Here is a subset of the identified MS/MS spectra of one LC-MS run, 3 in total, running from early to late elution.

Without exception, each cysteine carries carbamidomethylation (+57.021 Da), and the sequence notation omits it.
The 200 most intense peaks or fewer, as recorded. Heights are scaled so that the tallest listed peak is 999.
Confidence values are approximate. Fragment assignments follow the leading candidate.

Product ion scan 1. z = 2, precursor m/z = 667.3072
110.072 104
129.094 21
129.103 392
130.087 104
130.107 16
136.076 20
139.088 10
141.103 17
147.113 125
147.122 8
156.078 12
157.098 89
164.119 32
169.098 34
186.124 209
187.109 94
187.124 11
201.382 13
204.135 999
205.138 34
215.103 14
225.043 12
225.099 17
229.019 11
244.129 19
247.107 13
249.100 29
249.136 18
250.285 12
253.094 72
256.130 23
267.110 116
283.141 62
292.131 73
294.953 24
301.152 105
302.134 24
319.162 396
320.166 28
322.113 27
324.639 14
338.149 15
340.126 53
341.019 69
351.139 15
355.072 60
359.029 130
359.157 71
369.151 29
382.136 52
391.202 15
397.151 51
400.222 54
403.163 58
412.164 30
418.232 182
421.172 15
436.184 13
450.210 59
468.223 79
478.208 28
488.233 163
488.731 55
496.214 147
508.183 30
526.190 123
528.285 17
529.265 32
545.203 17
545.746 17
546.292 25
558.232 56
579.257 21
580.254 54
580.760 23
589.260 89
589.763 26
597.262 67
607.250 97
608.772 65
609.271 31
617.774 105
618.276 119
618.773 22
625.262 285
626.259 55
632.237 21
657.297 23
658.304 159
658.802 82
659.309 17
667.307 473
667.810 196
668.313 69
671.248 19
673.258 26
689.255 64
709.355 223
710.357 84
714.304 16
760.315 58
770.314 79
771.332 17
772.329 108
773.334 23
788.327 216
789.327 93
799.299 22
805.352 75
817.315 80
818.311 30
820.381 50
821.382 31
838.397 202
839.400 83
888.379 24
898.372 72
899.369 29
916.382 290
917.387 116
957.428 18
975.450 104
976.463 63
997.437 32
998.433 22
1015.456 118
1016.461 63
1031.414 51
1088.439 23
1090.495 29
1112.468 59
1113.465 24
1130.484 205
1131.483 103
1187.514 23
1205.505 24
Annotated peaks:
- y1, 147.11
- y2, 204.14
- y3, 319.16
- y4, 418.23
- y5, 546.29
- y6, 709.36
- y7, 838.40
- y8, 975.45
- y8^2, 488.23
- y9, 1090.50
- y9^2, 545.75
- y10^2, 589.26
- y11^2, 617.77
- b2, 157.10
- b3, 244.13
- b4, 359.16
- b5, 496.21
- b6, 625.26
- b7, 788.33
- b8, 916.38
- b9, 1015.46
- b10, 1130.48
- b11, 1187.51
- y1-NH3, 130.09
- y2-H2O, 186.12
- y2-NH3, 187.11
- y3-H2O, 301.15
- y3-NH3, 302.13
- y4-H2O, 400.22
- y5-NH3, 529.27
- y7-H2O, 820.38
- y10-H2O^2, 580.25
- y11-H2O^2, 608.77
- b2-H2O, 139.09
- b5-H2O, 478.21
- b6-H2O, 607.25
- b7-H2O, 770.31
- b8-H2O, 898.37
- b9-H2O, 997.44
- b10-H2O, 1112.47
- a2, 129.10
- a5, 468.22
- a6, 597.26
- prec-H2O^2, 658.30
- prec^2, 667.31
- internal VN(+0.98), 215.10
- internal DH-CO, 225.10
- internal HE-H2O, 249.10
- internal DH, 253.09
- internal HE, 267.11
- internal YQ, 292.13
- internal SDH-H2O, 322.11
- internal SDH, 340.13
- internal DHE, 382.14
- internal YQV, 391.20
- internal GSDH, 397.15
- internal EYQ-H2O, 403.16
- internal EYQ, 421.17
- internal DHEY, 545.20
- internal HEYQ, 558.23
- H immonium, 110.07
- Y immonium, 136.08
- a2 13C, 130.11
- y2 13C, 205.14
- y3 13C, 320.17
- y8^2 13C, 488.73
- y10-H2O^2 13C, 580.76
- y10^2 13C, 589.76
- y11-H2O^2 13C, 609.27
- y11^2 13C, 618.28
- y11^2 13C2, 618.77
- prec-H2O^2 13C, 658.80
- prec-H2O^2 13C2, 659.31
- prec^2 13C, 667.81
- prec^2 13C2, 668.31
- y6 13C, 710.36
- b7 13C, 789.33
- y7-H2O 13C, 821.38
- y7 13C, 839.40
- b8-H2O 13C, 899.37
- b8 13C, 917.39
- b9-H2O 13C, 998.43
- b9 13C, 1016.46
- b10-H2O 13C, 1113.47
- b10 13C, 1131.48
Possible sequences:
1. VGSDHEYQVN(+0.98)GK (0.99)
Theoretical neutral mass: 1332.5946 Da | Order not fixed by the main ion series: none

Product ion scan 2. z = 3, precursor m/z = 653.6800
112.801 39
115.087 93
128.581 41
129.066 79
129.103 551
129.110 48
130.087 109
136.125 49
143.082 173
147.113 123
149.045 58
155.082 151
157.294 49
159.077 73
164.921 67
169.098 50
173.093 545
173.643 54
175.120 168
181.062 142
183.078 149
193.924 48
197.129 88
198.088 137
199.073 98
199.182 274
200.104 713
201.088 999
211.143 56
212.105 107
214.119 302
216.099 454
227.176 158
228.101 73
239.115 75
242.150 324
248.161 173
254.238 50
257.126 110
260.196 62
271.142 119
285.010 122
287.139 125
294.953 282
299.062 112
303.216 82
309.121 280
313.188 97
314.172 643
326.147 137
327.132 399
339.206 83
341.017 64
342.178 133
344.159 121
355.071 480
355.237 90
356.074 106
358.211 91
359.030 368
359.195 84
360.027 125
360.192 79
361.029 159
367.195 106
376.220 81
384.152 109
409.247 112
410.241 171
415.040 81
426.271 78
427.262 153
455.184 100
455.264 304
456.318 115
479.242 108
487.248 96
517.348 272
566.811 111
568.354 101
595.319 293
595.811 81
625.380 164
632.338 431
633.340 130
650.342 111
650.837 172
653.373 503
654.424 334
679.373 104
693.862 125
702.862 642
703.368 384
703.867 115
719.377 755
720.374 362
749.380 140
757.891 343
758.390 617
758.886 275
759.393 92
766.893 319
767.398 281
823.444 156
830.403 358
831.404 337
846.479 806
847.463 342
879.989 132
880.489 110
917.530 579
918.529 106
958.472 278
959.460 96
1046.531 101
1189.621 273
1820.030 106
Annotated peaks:
- y1, 175.12
- y2, 303.22
- y4, 517.35
- y8, 846.48
- y9, 917.53
- y11^2, 566.81
- y12, 1189.62
- y12^2, 595.32
- y14^2, 702.86
- y15^2, 766.89
- y16^2, 823.44
- y17^2, 879.99
- b2, 201.09
- b3, 314.17
- b4, 427.26
- y6-NH3^2, 358.21
- y13-H2O^2, 650.34
- y13-NH3^2, 650.84
- y14-H2O^2, 693.86
- y15-H2O^2, 757.89
- y15-NH3^2, 758.39
- b2-H2O, 183.08
- b4-H2O, 409.25
- a2, 173.09
- internal QAG, 257.13
- internal QSQ-H2O, 326.15
- internal QSQ, 344.16
- internal LLQ, 355.24
- y14^2 13C, 703.37
- y14^2 13C2, 703.87
- y15-NH3^2 13C, 758.89
- y15-NH3^2 13C2, 759.39
- y15^2 13C, 767.40
- y17^2 13C, 880.49
- y9 13C, 918.53
Possible sequences:
1. AELLQSQGSQAGGSQTLKR (0.99)
Theoretical neutral mass: 1958.0181 Da | Order not fixed by the main ion series: A1-E2, S6-Q7, S9-Q10, G12-Q15, T16-L17

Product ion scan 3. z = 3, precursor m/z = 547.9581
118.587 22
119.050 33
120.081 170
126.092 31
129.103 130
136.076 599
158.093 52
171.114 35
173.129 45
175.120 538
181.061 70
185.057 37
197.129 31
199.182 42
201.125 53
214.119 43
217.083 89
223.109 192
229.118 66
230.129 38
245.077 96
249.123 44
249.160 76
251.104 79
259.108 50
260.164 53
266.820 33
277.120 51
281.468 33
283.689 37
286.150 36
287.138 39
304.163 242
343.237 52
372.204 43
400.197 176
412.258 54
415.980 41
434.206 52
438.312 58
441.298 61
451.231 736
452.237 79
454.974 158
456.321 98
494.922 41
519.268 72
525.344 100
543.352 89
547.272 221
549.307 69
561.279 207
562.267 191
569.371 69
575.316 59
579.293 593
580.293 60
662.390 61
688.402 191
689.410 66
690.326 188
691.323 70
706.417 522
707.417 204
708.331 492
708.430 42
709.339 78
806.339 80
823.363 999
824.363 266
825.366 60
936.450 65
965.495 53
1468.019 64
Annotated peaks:
- y1, 175.12
- y2, 304.16
- y3, 451.23
- y4, 579.29
- y5, 708.33
- y6, 823.36
- y7, 936.45
- b3, 343.24
- b4, 456.32
- b5, 543.35
- b6, 706.42
- y1-NH3, 158.09
- y2-H2O, 286.15
- y2-NH3, 287.14
- y3-NH3, 434.21
- y4-H2O, 561.28
- y4-NH3, 562.27
- y5-H2O, 690.33
- y6-NH3, 806.34
- b4-H2O, 438.31
- b5-H2O, 525.34
- b6-H2O, 688.40
- internal IS-CO, 173.13
- internal IS, 201.13
- internal DE-CO, 217.08
- internal SY-CO, 223.11
- internal ID, 229.12
- internal DE, 245.08
- internal FE-CO, 249.12
- internal SY, 251.10
- internal FE-H2O, 259.11
- internal FE, 277.12
- F immonium, 120.08
- Y immonium, 136.08
- y3 13C, 452.24
- y4 13C, 580.29
- b6-H2O 13C, 689.41
- b6 13C, 707.42
- y5 13C, 709.34
- y6 13C, 824.36
- y6 13C2, 825.37
Possible sequences:
1. KTIISYIDEQFER (0.99)
Theoretical neutral mass: 1640.8410 Da | Order not fixed by the main ion series: K1-I3

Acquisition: The sample is from Homo sapiens. Precursor fragmentation: HCD.